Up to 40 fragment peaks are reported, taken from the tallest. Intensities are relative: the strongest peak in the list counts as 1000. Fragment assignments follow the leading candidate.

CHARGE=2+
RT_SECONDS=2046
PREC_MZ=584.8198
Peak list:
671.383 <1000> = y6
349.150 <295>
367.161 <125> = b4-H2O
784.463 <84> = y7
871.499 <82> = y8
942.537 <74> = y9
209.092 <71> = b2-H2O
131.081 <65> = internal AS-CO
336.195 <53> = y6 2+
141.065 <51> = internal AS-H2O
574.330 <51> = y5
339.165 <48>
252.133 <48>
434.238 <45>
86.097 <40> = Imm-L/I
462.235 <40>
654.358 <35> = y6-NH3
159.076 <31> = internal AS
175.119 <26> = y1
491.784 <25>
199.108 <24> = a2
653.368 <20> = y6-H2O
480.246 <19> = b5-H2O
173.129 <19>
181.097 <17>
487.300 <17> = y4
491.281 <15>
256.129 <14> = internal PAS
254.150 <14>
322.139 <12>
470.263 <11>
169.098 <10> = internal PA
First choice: EPASLPSAQLR
Confidence: 0.99
PTMs: none
Calculated mass: 1167.6248 Da
Precursor error: +0.2 ppm
Intensity explained: 76%
From protein: TAP42 protein (SMACR_00948, A0A8S8ZRS1)
Order taken from the database: E1-P2, A8-L10

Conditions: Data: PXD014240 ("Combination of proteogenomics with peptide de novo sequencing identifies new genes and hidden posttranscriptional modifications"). Organism of origin: Sordaria macrospora. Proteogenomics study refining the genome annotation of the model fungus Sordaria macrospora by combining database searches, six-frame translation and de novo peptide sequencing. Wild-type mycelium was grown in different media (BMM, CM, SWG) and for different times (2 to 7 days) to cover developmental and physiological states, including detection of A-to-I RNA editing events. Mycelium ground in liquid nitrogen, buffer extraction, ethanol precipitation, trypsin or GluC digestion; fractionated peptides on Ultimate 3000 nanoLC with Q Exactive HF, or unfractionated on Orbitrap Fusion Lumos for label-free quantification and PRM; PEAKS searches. Conditions of this sample: strain: R19027 (wild type); genotype: wild type; genome: PRJNA391581; material: mycelium; time: 7 days; medium: BMM liquid medium; method: trypsin digestion, pH 8. The proteins had been digested by trypsin.